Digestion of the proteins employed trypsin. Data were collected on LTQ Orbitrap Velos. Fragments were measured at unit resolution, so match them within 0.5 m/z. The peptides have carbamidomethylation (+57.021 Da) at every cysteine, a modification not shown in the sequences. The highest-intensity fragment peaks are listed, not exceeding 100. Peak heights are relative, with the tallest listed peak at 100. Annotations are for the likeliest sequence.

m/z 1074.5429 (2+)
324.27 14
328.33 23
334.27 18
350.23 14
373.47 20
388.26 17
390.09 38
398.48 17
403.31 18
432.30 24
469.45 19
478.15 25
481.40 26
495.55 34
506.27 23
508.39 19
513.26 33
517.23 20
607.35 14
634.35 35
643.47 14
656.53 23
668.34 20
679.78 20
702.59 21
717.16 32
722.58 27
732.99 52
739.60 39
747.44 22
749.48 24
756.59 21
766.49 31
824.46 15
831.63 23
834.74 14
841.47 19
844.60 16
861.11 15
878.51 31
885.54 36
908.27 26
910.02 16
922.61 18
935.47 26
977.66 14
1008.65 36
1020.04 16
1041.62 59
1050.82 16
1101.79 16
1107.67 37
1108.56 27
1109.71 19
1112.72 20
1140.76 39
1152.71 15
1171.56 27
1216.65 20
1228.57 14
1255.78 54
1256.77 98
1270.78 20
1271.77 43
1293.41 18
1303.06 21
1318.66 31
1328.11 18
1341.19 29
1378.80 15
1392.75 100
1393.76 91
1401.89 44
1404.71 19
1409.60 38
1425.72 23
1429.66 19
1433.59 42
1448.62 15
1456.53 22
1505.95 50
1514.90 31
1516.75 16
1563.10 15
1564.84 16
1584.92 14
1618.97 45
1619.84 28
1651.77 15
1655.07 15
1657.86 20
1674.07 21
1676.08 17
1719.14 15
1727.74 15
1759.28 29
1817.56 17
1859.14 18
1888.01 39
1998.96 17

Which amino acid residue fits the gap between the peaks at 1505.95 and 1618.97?
Between the peaks lies a gap of 113.02, matching leucine or isoleucine (L/I), for which the residue mass is 113.08.

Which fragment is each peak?
y5 (634.35); y6 (747.44); y7 (878.51); y8 (1041.62); y9 (1140.76); y10 (1255.78); y11 (1392.75); y12 (1505.95); y13 (1618.97); b6 (643.47); b7 (756.59); b9 (1008.65); b10 (1107.67); b11 (1270.78); b12 (1401.89); b13 (1514.90); b5-NH3 (513.26); b7-NH3 (739.60); b14-NH3 (1657.86); a4 (403.31); b10 iso1 (1108.56); y11 iso1 (1393.76); y13 iso1 (1619.84)

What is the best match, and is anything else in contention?
  NTSQVLLHDVYMLCVLDK (confident, 99%)

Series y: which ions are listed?
y5, y6, y7, y8, y9, y10, y11, y12 and y13.

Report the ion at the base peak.
m/z: 1392.75 | Ion: y11 | Description: the last 11 residues (HDVYMLCVLDK), charge 1+

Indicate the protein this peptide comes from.
UTP4 small subunit processome component (UTP4, A0A8V0XWI9), residues 587 to 604.

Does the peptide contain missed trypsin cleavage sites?
No, none.